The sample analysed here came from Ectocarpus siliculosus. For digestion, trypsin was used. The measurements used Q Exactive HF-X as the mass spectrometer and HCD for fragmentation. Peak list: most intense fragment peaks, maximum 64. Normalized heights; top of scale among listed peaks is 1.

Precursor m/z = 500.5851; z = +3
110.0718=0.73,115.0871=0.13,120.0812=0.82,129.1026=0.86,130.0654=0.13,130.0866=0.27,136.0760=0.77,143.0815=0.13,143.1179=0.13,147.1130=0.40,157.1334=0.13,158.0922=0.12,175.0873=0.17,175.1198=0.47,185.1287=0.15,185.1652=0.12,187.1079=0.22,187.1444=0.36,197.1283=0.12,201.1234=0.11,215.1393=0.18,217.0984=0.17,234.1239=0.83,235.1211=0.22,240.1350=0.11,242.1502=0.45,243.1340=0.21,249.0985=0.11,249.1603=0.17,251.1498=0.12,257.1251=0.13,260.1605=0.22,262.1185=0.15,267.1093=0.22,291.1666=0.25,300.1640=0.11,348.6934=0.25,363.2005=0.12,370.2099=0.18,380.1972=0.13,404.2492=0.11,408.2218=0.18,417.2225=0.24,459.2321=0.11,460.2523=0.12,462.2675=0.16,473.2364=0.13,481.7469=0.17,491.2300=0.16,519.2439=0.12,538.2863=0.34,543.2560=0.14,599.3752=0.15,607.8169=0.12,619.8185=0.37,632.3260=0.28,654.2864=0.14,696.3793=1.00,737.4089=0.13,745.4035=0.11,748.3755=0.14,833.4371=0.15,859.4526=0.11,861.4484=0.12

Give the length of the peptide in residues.
12 amino acid residues.

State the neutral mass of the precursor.
1498.733 Da, the result of (m/z minus 1.00728) times 3.

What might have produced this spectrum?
{"NFYIEHPHVTSR": 0.99}

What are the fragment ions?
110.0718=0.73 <immonium H>,115.0871=0.13 <unassigned>,120.0812=0.82 <immonium F>,129.1026=0.86 <unassigned>,130.0654=0.13 <unassigned>,130.0866=0.27 <unassigned>,136.0760=0.77 <immonium Y>,143.0815=0.13 <unassigned>,143.1179=0.13 <unassigned>,147.1130=0.40 <unassigned>,157.1334=0.13 <unassigned>,158.0922=0.12 <y(1)-NH3>,175.0873=0.17 <unassigned>,175.1198=0.47 <y(1)>,185.1287=0.15 <unassigned>,185.1652=0.12 <unassigned>,187.1079=0.22 <unassigned>,187.1444=0.36 <unassigned>,197.1283=0.12 <unassigned>,201.1234=0.11 <int VT>,215.1393=0.18 <int IE-CO>,217.0984=0.17 <unassigned>,234.1239=0.83 <a(2)>,235.1211=0.22 <int HP>,240.1350=0.11 <unassigned>,242.1502=0.45 <unassigned>,243.1340=0.21 <int IE>,249.0985=0.11 <int EH-H2O>,249.1603=0.17 <unassigned>,251.1498=0.12 <unassigned>,257.1251=0.13 <unassigned>,260.1605=0.22 <unassigned>,262.1185=0.15 <b(2)>,267.1093=0.22 <int EH>,291.1666=0.25 <unassigned>,300.1640=0.11 <y(5)(2+)>,348.6934=0.25 <y(6)(2+)>,363.2005=0.12 <y(3)>,370.2099=0.18 <unassigned>,380.1972=0.13 <unassigned>,404.2492=0.11 <unassigned>,408.2218=0.18 <y(7)-H2O(2+)>,417.2225=0.24 <y(7)(2+)>,459.2321=0.11 <unassigned>,460.2523=0.12 <unassigned>,462.2675=0.16 <y(4)>,473.2364=0.13 <unassigned>,481.7469=0.17 <y(8)(2+)>,491.2300=0.16 <unassigned>,519.2439=0.12 <unassigned>,538.2863=0.34 <y(9)(2+)>,543.2560=0.14 <int YIEH>,599.3752=0.15 <unassigned>,607.8169=0.12 <unassigned>,619.8185=0.37 <y(10)(2+)>,632.3260=0.28 <unassigned>,654.2864=0.14 <unassigned>,696.3793=1.00 <y(6)>,737.4089=0.13 <unassigned>,745.4035=0.11 <unassigned>,748.3755=0.14 <unassigned>,833.4371=0.15 <y(7)>,859.4526=0.11 <unassigned>,861.4484=0.12 <unassigned>

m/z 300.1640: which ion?
m/z 300.1640 is labelled y(5)(2+), which refers to the last 5 residues (HVTSR), charge 2+.

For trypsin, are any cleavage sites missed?
There are none.

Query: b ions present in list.
b2.

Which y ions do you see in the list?
y1, y3, y4, y5, y6, y7, y8, y9 and y10.